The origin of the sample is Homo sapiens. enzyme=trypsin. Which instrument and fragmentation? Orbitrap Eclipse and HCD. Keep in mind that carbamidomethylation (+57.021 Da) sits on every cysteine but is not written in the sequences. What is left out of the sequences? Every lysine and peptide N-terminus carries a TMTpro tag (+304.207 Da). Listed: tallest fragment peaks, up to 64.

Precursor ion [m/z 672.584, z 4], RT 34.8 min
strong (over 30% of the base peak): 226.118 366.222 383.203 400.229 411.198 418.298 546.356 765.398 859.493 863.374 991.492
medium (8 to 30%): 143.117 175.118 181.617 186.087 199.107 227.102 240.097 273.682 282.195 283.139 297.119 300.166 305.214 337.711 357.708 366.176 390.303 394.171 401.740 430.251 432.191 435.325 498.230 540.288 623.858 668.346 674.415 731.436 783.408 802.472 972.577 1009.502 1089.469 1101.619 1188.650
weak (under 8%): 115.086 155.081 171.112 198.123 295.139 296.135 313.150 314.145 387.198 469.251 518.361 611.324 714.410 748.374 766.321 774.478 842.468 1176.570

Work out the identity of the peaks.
{"y8-H3PO4": 765.398, "b6": 859.493, "b1": 418.298, "b2": 546.356, "y10-H3PO4": 991.492, "PQ internal": 226.118, "y3": 400.229, "y3-NH3": 383.203, "y8": 863.374, "PQGQ internal": 411.198, "b4": 731.436, "PE internal": 227.102, "b5": 802.472, "y7-H3PO4": 668.346, "y8²⁺": 432.191, "b3": 674.415, "PQG internal": 283.139, "PE-CO internal": 199.107, "QG internal": 186.087, "y10": 1089.469, "intact tag": 305.214, "y5-H3PO4": 540.288, "a1": 390.303, "b8": 1101.619, "b7": 972.577, "GL-CO internal": 143.117, "y1": 175.118, "b9": 1188.650, "y6-H3PO4": 611.324, "b4-NH3": 714.410, "y4-H3PO4": 469.251, "PG internal": 155.081, "y12-H3PO4": 1176.570, "a5": 774.478, "PQ-CO internal": 198.123, "y7": 766.321, "b6-NH3": 842.468, "QQG internal": 314.145, "SPQ internal": 313.150, "a2": 518.361, "GL internal": 171.112, "SPQ-H2O internal": 295.139}

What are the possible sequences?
{"LQQGAGLESPQGQPEPGAAS(ph)PQR": "very high, 99%"}

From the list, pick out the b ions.
b1, b2, b3, b4, b5, b6, b7, b8 and b9.

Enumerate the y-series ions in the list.
y1, y3, y7, y8 and y10.

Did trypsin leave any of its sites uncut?
Zero missed sites.